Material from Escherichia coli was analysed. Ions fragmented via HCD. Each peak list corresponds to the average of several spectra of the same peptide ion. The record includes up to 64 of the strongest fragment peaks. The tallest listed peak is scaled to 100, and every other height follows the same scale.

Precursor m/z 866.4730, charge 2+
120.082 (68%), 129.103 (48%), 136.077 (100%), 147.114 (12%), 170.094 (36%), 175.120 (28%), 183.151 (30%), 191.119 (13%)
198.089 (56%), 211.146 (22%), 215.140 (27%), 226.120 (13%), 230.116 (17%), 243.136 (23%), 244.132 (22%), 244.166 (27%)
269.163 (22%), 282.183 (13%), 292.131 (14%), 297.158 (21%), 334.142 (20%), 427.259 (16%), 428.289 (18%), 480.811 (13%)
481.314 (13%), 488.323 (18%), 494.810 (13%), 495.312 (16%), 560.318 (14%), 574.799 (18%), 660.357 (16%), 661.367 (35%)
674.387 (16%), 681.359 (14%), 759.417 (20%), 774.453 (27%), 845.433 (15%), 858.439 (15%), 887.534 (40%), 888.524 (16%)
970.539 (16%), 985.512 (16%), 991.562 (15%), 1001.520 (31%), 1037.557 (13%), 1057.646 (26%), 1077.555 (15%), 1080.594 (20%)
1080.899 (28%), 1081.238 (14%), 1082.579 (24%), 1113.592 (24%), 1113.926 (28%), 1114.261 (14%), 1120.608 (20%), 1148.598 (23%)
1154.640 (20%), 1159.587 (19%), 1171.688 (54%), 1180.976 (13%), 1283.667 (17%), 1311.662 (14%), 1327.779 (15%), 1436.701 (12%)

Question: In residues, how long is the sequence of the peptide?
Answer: 17 residues in total.

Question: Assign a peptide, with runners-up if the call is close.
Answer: AFDAGVNGLLITGTNLR
Confidence in the match: 99%

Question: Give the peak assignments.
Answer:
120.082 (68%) Imm-F, 129.103 (48%) none, 136.077 (100%) none, 147.114 (12%) none, 170.094 (36%) none, 175.120 (28%) y1, 183.151 (30%) none, 191.119 (13%) a2
198.089 (56%) none, 211.146 (22%) none, 215.140 (27%) none, 226.120 (13%) none, 230.116 (17%) none, 243.136 (23%) none, 244.132 (22%) none, 244.166 (27%) none
269.163 (22%) none, 282.183 (13%) none, 292.131 (14%) none, 297.158 (21%) none, 334.142 (20%) b3, 427.259 (16%) none, 428.289 (18%) none, 480.811 (13%) none
481.314 (13%) none, 488.323 (18%) none, 494.810 (13%) none, 495.312 (16%) none, 560.318 (14%) y5, 574.799 (18%) none, 660.357 (16%) none, 661.367 (35%) y6
674.387 (16%) none, 681.359 (14%) none, 759.417 (20%) none, 774.453 (27%) y7, 845.433 (15%) none, 858.439 (15%) none, 887.534 (40%) y8, 888.524 (16%) y8 M+1
970.539 (16%) none, 985.512 (16%) none, 991.562 (15%) none, 1001.520 (31%) none, 1037.557 (13%) none, 1057.646 (26%) y10, 1077.555 (15%) none, 1080.594 (20%) none
1080.899 (28%) none, 1081.238 (14%) none, 1082.579 (24%) none, 1113.592 (24%) none, 1113.926 (28%) none, 1114.261 (14%) none, 1120.608 (20%) none, 1148.598 (23%) none
1154.640 (20%) none, 1159.587 (19%) none, 1171.688 (54%) y11, 1180.976 (13%) none, 1283.667 (17%) none, 1311.662 (14%) none, 1327.779 (15%) y13, 1436.701 (12%) none

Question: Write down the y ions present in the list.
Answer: y1, y5, y6, y7, y8, y10, y11 and y13.